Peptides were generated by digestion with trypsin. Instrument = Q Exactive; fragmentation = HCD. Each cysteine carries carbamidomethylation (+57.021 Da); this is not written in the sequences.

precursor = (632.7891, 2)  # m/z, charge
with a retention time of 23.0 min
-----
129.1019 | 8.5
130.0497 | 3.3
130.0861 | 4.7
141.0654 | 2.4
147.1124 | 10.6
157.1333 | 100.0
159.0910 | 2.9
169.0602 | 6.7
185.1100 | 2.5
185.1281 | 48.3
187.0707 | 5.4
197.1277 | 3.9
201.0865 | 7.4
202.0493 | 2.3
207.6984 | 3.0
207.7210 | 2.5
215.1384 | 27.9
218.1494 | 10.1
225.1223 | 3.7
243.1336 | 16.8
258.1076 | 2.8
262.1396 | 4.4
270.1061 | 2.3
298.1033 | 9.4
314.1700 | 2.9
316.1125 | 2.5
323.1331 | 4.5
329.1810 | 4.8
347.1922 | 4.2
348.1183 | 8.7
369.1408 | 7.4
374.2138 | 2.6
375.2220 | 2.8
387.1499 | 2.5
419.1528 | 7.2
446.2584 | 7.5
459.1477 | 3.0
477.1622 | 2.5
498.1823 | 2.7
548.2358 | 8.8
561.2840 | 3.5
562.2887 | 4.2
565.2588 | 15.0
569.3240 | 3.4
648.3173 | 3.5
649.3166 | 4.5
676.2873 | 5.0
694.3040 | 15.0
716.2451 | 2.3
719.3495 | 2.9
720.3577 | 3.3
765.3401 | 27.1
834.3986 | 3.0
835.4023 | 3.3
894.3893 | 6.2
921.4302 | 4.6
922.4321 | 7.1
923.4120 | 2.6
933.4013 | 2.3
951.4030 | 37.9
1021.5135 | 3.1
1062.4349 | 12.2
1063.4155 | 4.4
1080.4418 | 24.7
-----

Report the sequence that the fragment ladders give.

The neutral mass calculated from the precursor m/z 632.7891 and charge 2+ is 1263.564 Da.

y series (read from the C-terminus; start 19.018, water plus a proton):
y1 147.1124: +128.0946 = K
y2 218.1494: +71.0370 = A
y3 347.1922: +129.0428 = E
y 565.2588: +218.0666 = a mass that would fit A + M(+15.99), or M + S
y 694.3040: +129.0452 = E
y 765.3401: +71.0361 = A
y 894.3893: +129.0492 = E
y 951.4030: +57.0137 = G
y 1080.4418: +129.0388 = E
How far from the last y ion to MH+? 184.13 = a mass that would fit A + L/I

b ladder from the N-terminus, baseline proton = 1.007:
b2 185.1281: +184.1208 = a mass that would fit A + L/I
b3 314.1700: +129.0419 = E

Result: <184.1208>EGEAE<218.0666>EAK, incomplete where a mass is shown.

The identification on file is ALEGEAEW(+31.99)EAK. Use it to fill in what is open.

184.1208: AL, 184.121 by calculation
218.0666: W(+31.99), 218.069 by calculation
Peptide mass: 1263.562 Da (calculated).

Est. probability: 90%
Ions assigned:
157.13 → a2
185.13 → b2
951.40 → y8
215.14 → LE-28 internal
765.34 → y6
1080.44 → y9
243.13 → LE internal
694.30 → y5
565.26 → y4
1062.43 → y9-18
147.11 → y1
218.15 → y2
298.10 → EGE-18 internal
548.24 → y4-17
348.12 → EW(+31.99) internal
129.10 → y1-18
201.09 → EA internal
419.15 → AEW(+31.99) internal
169.06 → EG-18 internal
894.39 → y7
187.07 → EG internal
676.29 → y5-18
329.18 → y3-18
130.09 → y1-17
1063.42 → y9-17
347.19 → y3
225.12 → LE-18 internal
459.15 → EW(+31.99)E-18 internal
314.17 → b3
159.09 → imm W
258.11 → GEA internal
316.11 → EGE internal
387.15 → EGEA internal
477.16 → EW(+31.99)E internal
933.40 → y8-18